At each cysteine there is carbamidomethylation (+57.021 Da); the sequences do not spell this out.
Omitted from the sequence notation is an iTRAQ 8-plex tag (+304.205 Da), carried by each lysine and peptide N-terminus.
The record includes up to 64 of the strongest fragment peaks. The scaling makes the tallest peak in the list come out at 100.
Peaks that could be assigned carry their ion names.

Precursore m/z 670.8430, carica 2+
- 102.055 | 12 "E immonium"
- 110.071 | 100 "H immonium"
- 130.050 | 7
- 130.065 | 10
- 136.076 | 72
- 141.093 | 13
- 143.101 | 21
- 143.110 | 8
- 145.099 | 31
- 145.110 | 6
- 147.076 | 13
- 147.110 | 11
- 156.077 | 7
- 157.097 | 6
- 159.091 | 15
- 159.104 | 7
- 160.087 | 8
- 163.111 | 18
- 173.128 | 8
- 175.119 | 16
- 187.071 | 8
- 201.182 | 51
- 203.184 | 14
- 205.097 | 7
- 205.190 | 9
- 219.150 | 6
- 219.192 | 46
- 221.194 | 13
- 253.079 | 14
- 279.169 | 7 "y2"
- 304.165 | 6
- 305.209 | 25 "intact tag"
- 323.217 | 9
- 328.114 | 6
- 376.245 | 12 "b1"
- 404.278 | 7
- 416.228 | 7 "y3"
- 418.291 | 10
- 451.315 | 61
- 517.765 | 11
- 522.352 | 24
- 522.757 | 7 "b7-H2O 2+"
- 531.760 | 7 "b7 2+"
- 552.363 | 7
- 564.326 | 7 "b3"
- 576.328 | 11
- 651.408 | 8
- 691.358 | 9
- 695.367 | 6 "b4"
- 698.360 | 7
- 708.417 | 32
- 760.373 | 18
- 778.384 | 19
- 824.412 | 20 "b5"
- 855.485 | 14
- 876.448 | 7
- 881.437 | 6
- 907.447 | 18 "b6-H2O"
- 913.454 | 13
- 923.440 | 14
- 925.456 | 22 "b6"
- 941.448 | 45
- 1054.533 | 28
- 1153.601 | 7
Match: ATSMETHFL
Assignment confidence: more likely than not, 75%
Observed mass: 1339.671 Da

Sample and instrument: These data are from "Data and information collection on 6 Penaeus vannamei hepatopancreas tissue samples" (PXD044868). Organism of origin: Penaeus vannamei. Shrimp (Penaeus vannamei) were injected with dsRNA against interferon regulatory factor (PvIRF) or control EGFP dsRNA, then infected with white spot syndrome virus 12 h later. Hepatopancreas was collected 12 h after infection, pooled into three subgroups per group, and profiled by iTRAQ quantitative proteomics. Conditions of this sample: material: hepatopancreas; treatment: white spot syndrome virus infection; time: 12 h post infection. enzyme=trypsin. The instrument used was Q Exactive HF.